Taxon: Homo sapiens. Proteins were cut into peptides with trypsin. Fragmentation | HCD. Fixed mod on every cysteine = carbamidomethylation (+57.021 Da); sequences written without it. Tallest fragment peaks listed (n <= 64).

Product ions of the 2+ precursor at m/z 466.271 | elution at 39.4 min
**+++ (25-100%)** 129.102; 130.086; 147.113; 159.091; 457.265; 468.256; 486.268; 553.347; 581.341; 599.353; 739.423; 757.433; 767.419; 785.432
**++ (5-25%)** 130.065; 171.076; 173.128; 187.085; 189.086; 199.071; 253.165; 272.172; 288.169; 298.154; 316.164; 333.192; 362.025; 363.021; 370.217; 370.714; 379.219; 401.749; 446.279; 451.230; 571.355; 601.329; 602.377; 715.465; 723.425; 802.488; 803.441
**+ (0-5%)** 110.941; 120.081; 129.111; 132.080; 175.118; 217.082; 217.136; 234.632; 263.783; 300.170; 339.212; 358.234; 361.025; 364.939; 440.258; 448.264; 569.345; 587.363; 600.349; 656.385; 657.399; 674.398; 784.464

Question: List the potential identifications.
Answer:
  ESLRIWK	very high, 99%

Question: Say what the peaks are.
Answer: y1-H2O (129.102), y1-NH3 (130.086), y1 (147.113), W immonium (159.091), a2 (189.086), b2-H2O (199.071), b2 (217.082), b4-H2O++ (234.632), int(IW) (300.170), y2-NH3 (316.164), y2 (333.192), y5++ (358.234), y6++ (401.749), y3 (446.279), p-H2O++ (457.265), b4-H2O (468.256), b4 (486.268), a5 (571.355), b5-H2O (581.341), b5 (599.353), y4 (602.377), y5 (715.465), a6 (757.433), b6-H2O (767.419), b6 (785.432), y6 (802.488)

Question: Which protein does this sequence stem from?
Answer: FAS-associated death domain protein (FADD, Q13158), residues 143 to 149.

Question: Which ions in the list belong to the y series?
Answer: y1, y2, y3, y4, y5 and y6.

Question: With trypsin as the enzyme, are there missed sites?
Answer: 1, C-terminal to R4.

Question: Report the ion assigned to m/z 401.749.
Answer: m/z 401.749 is identified as y6++, representing the last 6 residues (SLRIWK), charge 2+.